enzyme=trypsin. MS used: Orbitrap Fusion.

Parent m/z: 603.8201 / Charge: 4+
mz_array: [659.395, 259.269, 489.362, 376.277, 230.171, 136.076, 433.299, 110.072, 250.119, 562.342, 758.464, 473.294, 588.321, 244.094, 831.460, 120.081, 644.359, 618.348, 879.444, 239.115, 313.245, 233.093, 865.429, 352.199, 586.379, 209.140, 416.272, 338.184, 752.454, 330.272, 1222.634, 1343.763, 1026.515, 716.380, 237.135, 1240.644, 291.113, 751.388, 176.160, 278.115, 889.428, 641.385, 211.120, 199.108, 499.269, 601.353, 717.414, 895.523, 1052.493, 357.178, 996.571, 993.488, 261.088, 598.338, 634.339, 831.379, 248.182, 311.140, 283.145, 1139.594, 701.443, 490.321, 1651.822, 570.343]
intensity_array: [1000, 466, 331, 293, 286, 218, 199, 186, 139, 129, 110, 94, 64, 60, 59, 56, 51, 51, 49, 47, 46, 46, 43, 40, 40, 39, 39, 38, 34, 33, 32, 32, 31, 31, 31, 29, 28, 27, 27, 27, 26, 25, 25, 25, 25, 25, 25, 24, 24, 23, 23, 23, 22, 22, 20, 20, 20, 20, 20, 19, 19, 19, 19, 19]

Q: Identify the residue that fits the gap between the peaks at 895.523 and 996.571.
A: The observed gap, 101.048, agrees with the residue mass of threonine (T), 101.048.

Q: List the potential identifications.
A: NYDK(+229.16)DQYFLTHVPEGK(+229.16) (0.99)

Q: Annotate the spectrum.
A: immonium H (110.07); immonium F (120.08); immonium Y (136.08); int. HV-CO (209.14); int. TH-CO (211.12); tag ion (230.17); int. HV (237.14); int. TH (239.12); int. DQ (244.09); a2+ (250.12); b2-NH3+ (261.09); b2+ (278.12); int. YF-CO (283.15); int. YF (311.14); int. THV (338.18); int. LTH (352.20); y1+ (376.28); y2-NH3+ (416.27); y2+ (433.30); int. DK(+229.16) (473.29); int. FLTH (499.27); y3+ (562.34); int. DK(+229.16)D (588.32); int. K(+229.16)DQ (601.35); y4-H2O+ (641.39); y4+ (659.40); int. DK(+229.16)DQ (716.38); int. YDK(+229.16)D (751.39); y5+ (758.46); b5+ (865.43); y6+ (895.52); b6+ (993.49); y7+ (996.57)

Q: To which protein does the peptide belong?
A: ATP-dependent zinc metalloprotease FtsH (ftsH, P37476), residues 69 to 84.

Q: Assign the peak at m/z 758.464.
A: The signal at m/z 758.464 is annotated y5+: the last 5 residues (VPEGK), charge 1+.